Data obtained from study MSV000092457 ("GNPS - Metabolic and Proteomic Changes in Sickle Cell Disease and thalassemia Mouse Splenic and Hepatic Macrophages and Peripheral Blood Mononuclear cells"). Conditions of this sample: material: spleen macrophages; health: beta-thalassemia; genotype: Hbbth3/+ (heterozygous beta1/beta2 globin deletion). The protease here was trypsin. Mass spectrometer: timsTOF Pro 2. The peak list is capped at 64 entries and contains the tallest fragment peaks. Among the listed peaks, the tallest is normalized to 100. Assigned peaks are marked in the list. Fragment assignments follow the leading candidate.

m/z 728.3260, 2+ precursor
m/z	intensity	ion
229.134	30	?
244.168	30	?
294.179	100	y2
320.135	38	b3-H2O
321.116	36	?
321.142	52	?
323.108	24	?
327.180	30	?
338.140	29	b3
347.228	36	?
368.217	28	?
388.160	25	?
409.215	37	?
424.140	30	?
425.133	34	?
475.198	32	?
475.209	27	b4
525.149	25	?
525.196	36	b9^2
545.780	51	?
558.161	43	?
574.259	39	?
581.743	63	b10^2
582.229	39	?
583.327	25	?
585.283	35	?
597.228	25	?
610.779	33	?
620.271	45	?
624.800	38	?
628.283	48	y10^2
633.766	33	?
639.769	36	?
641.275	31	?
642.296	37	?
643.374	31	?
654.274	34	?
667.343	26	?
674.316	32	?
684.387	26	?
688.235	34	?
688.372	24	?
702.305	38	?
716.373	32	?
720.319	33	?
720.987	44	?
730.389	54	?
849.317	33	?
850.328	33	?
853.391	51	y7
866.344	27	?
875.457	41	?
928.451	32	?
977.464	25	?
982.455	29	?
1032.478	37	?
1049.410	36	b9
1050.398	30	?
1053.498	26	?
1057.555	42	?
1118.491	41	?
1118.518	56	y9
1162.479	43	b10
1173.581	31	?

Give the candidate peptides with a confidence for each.
#1 AEHHQDSEDLFK: 99%

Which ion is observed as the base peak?
m/z 294.179 is labelled y2, which refers to the last 2 residues (FK), charge 1+.